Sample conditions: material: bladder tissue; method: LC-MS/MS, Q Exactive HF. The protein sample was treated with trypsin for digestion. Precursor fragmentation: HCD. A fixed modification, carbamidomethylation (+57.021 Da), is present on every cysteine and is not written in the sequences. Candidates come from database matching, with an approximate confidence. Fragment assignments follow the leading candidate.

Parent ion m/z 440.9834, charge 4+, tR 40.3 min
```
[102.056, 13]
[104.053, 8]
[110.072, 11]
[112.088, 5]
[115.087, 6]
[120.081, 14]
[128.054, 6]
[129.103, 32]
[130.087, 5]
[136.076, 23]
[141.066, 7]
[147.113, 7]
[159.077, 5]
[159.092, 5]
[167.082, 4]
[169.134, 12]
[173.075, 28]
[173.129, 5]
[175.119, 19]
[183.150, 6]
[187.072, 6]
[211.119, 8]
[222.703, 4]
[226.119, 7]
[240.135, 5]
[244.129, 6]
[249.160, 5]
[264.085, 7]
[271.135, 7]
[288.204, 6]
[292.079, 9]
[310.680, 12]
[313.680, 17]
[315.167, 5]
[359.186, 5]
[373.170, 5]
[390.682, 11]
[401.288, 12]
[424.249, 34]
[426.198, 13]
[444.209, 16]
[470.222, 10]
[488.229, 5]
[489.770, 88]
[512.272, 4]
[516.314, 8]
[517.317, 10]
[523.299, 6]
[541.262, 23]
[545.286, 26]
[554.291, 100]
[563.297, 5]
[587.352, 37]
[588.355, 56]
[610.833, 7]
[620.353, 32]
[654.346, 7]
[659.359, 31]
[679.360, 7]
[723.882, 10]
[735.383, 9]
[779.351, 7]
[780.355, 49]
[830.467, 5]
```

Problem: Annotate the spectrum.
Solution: E immonium at 102.056, M immonium at 104.053, R-NH3 immonium at 112.088, a2 at 159.077, y1 at 175.119, b2 at 187.072, int(DK) at 244.129, b5++ at 271.135, y6++ at 310.680, b3 at 315.167, int(MAR) at 359.186, int(DKE) at 373.170, y8++ at 424.249, b4-H2O at 426.198, b4 at 444.209, int(DKEP) at 470.222, int(EMAR) at 488.229, y9++ at 489.770, y5 at 523.299, b5 at 541.262, y10-H2O++ at 545.286, y10++ at 554.291, y11++ at 610.833, y6 at 620.353, b6 at 654.346, y12++ at 659.359, y13++ at 723.882, y8-NH3 at 830.467

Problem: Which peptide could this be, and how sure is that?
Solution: {"ADKEPLEMARPPGPPR": "confident"}

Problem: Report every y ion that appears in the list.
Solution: y1, y5, y6, y8, y9, y10, y11, y12 and y13.

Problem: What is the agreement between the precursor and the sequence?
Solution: Compared with the calculated m/z (440.9833), the error amounts to +0.3 ppm.

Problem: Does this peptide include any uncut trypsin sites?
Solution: It contains 1, located after K3.

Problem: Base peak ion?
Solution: m/z 554.291, ion y10++, the last 10 residues (EMARPPGPPR), charge 2+.